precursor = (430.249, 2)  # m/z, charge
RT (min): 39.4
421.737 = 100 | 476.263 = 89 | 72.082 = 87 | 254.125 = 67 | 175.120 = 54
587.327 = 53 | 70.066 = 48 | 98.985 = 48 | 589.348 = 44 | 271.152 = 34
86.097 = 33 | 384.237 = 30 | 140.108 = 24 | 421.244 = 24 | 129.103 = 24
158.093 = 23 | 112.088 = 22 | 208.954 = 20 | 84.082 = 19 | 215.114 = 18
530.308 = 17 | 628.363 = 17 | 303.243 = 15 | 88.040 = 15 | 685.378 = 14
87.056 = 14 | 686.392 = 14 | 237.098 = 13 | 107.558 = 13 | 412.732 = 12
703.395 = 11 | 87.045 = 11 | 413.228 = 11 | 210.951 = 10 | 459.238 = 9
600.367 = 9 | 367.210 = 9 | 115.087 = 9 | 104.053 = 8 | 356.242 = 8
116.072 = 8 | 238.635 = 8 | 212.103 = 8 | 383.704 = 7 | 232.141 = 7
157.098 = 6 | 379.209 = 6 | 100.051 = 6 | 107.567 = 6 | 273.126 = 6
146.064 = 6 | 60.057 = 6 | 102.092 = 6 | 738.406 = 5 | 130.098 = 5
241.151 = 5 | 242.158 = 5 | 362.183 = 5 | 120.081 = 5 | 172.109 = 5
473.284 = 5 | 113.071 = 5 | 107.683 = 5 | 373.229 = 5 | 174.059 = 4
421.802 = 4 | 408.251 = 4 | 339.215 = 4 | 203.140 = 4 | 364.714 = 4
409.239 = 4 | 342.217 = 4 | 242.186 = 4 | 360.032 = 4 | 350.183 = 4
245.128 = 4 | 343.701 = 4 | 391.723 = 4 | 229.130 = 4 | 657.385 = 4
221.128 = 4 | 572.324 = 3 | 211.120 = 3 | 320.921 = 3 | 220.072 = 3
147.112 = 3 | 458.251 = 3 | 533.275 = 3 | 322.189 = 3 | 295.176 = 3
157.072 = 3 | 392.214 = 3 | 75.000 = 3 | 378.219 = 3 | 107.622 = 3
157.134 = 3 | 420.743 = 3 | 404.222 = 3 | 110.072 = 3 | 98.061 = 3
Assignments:
mz,ion
175.120,y1 +R
232.141,y2 +G
379.209,y3 +F
476.263,y4 +P
238.635,y4^2
589.348,y5 +L
295.176,y5^2
373.229,y6^2 +R
271.152,b2 +NR
384.237,b3 +L
241.151,b4^2 +P
628.363,b5 +F
685.378,b6 +G
158.093,y1-17
215.114,y2-17
362.183,y3-17
458.251,y4-18
459.238,y4-17
572.324,y5-17
364.714,y6-17^2
254.125,b2-17
367.210,b3-17
87.056,a1
356.242,a3
600.367,a5
657.385,a6
421.244,precursor-18^2
421.737,precursor-17^2
245.128,PF internal
70.066,Imm-P
86.097,Imm-L/I
112.088,Imm-R-17
120.081,Imm-F
Match: NRLPFGR, almost certain, 99%
Elemental formula: C38H62N14O9
Theoretical neutral mass: 858.4824 Da
Backbone bonds with an ion: 6 of 6
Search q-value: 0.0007
Organism: Homo sapiens
Measured neutral mass: 858.483 Da
Residues the ladder does not order: none

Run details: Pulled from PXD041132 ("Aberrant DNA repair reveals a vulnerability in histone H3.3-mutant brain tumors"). Origin (species): Homo sapiens. The proteins underwent trypsin digestion. Fragmentation: HCD; instrument: Q Exactive HF.